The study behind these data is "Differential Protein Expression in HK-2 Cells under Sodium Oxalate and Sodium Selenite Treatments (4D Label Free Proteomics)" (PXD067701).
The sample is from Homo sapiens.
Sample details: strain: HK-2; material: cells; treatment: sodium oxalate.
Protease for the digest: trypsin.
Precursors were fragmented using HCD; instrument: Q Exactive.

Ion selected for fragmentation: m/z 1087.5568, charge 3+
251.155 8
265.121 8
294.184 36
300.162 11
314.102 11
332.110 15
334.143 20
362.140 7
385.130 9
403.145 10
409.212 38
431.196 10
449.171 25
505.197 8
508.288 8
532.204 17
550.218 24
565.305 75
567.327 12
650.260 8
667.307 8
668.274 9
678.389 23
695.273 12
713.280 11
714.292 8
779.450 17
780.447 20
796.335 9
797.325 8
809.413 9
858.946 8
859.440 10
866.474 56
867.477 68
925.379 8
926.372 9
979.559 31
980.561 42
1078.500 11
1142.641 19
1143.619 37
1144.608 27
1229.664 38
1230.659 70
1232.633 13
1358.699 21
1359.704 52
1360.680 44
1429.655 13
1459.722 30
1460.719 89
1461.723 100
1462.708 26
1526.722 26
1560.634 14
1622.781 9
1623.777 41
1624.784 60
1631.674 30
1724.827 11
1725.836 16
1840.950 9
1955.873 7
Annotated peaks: 1526.722 is y13 | 251.155 is b2 | 1461.723 is b13 | 809.413 is b15-H2O++ | 858.946 is b16-H2O++ | 859.440 is b16-NH3++
Likeliest peptide: HIAELNPYVHVTSSSVPFNETTDLSFLDK - tentative, 55%; else VDIHRKENSGAAEKPVTIHATPEGTSEAC[Carbamidomethyl]R - doubtful, 10%; else other - doubtful, 35%
Likely co-fragmented peptide: FADDTYTESYISTIGVDFK/2 at m/z 1086.52, with 334.143 is b3 | 550.218 is b5 | 713.280 is b6 | 1459.722 is y13